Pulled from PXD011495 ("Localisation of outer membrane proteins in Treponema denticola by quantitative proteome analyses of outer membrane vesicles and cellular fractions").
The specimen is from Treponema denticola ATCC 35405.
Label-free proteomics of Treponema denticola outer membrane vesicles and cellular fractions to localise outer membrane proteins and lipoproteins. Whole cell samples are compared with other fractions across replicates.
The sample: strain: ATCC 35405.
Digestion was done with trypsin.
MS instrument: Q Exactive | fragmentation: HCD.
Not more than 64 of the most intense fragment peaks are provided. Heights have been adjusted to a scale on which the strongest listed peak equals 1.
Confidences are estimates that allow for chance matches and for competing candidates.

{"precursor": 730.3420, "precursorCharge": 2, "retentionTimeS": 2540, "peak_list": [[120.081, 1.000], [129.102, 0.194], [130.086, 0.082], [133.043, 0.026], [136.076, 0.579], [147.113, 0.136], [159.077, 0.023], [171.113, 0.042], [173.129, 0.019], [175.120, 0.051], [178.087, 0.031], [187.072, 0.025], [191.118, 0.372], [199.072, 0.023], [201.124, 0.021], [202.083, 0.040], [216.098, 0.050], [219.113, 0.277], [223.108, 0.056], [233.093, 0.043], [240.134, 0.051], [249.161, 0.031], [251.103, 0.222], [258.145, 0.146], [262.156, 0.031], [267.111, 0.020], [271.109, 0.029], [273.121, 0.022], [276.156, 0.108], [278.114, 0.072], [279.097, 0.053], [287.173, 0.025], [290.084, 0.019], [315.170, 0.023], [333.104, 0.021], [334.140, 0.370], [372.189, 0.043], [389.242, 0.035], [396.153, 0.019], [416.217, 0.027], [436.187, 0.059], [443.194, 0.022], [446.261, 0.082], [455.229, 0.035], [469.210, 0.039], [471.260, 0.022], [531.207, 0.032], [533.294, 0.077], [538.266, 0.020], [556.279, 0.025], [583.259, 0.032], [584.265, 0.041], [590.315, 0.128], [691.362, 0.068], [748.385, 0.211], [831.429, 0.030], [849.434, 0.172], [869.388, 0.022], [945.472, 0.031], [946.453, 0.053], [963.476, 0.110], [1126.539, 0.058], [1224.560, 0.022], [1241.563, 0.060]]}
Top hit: FADYNTGTGSGLEK - 0.99
Modifications: none
Chemical formula: C63H94N16O24
Intensity explained: 84%
Backbone bonds with an ion: 12 of 13
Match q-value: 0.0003
From protein: Metallo-beta-lactamase family protein (TDE_1078, Q73NS4)
Peak assignments: 147.113 y1 | 276.156 y2 | 389.242 y3 | 446.261 y4 | 533.294 y5 | 590.315 y6 | 691.362 y7 | 748.385 y8 | 849.434 y9 | 963.476 y10 | 1126.539 y11 | 1241.563 y12 | 219.113 b2 | 334.140 b3 | 129.102 y1-H2O | 130.086 y1-NH3 | 258.145 y2-H2O | 831.429 y9-H2O | 416.217 y9-H2O(2+) | 945.472 y10-H2O | 946.453 y10-NH3 | 191.118 a2 | 159.077 internal-TG | 171.113 internal-GL | 187.072 internal-AD | 202.083 internal-GSG | 216.098 internal-NT | 251.103 internal-DY-CO | 273.121 internal-NTG | 278.114 internal-YN | 279.097 internal-DY | 120.081 imm(F) | 136.076 imm(Y)